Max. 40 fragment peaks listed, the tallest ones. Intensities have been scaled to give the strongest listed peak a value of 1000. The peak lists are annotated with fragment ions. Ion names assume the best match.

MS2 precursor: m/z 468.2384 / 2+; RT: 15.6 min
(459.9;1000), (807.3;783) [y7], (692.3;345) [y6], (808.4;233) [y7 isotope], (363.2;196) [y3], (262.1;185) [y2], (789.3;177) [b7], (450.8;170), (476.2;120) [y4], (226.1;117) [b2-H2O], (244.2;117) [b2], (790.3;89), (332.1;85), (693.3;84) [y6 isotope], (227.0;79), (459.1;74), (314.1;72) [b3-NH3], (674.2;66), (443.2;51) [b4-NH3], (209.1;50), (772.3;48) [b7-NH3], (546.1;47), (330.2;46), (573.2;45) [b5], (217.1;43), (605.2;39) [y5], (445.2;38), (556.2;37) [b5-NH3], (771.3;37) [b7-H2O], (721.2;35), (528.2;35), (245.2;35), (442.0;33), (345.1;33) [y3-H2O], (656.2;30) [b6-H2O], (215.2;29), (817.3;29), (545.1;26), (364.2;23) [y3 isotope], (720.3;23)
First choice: KDSELTDK - 99%
Molecular formula: C38H66N10O17
Calculated monoisotopic mass: 934.4607 Da
Error: +1.6 ppm
Source protein: Arginine-binding extracellular protein ArtP (artP, P54535)
Residues: 222-229
Residues whose order the peaks leave open: none

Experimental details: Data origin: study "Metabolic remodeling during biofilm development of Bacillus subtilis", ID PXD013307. Organism: Bacillus subtilis subsp. subtilis NCIB 3610 = ATCC 6051 = DSM 10. Conditions of this sample: strain: NCIB 3610; material: pellicle biofilm cells; time: 28 h. Protease used: trypsin. Fragmentation technique: HCD. MS2 resolution: low (0.5 m/z tolerance).